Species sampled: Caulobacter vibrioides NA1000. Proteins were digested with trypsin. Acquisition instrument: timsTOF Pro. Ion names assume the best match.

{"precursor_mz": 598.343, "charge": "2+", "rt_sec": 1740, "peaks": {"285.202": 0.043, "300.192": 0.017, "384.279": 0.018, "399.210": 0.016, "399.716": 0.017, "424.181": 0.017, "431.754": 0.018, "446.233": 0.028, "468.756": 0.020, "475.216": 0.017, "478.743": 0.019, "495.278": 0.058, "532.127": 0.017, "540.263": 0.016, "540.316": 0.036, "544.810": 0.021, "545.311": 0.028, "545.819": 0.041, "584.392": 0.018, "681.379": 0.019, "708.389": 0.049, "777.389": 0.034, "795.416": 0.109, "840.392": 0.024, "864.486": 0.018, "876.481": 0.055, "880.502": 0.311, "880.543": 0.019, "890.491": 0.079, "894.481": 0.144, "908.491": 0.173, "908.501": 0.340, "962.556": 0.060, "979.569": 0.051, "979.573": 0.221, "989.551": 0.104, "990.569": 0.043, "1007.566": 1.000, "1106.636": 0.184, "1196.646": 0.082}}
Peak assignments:
285.202: b2+
300.192: internal SIV
495.278: b8-H2O++
544.810: b9-H2O++
545.311: b9-H2O++ M+1
708.389: b5+
795.416: b6+
880.502: a7+
890.491: b7-H2O+
908.501: b7+
979.573: a8+
989.551: b8-H2O+
1007.566: b8+
1106.636: b9+
Best hit: KRPYYSIVVA 0.99
Calculated mass: 1194.6761 Da
Bonds covered: 6 of 9
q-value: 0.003
Species: Caulobacter vibrioides
Observed mass: 1194.671 Da
Residues the ladder does not order: K1-R2, P3-Y5